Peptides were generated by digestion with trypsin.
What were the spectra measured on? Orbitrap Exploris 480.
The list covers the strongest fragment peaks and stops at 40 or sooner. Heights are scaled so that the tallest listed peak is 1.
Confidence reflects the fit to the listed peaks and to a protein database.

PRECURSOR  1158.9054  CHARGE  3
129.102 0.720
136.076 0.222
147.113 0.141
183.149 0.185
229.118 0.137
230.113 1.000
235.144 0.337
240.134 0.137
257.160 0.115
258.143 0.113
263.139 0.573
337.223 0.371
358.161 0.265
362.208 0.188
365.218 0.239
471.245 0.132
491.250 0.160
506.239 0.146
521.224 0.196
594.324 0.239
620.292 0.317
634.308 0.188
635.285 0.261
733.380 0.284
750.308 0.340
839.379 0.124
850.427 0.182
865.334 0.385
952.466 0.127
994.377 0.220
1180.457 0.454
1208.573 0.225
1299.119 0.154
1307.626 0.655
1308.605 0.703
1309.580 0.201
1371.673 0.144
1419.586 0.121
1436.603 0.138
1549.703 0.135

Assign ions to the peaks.
y1 (147.113); y4 (506.239); y5 (635.285); y6 (750.308); y7 (865.334); y8 (994.377); y9 (1180.457); y11 (1436.603); y12 (1549.703); y20++ (1208.573); y22++ (1307.626); y23++ (1371.673); b2 (263.139); b3 (362.208); b4 (491.250); b5 (620.292); b6 (733.380); b15++ (850.427); y1-H2O (129.102); y2-H2O (257.160); y2-NH3 (258.143); y11-NH3 (1419.586); y22-NH3++ (1299.119); a2 (235.144); int(VE) (229.118); int(VEE) (358.161); int(VEEL) (471.245); int(YVEE) (521.224); imm Y (136.076)

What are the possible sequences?
1) VYVEELKPTPEGDLEILLQKWEN[+0.9840]DEC[+57.0215]AQK (99%)

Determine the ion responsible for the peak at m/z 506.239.
The ion y4 accounts for m/z 506.239: the last 4 residues (CAQK), charge 1+.

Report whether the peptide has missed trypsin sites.
1 in total, after K20.

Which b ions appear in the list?
b2, b3, b4, b5, b6 and b15.

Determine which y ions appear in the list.
y1, y4, y5, y6, y7, y8, y9, y11, y12, y20, y22 and y23.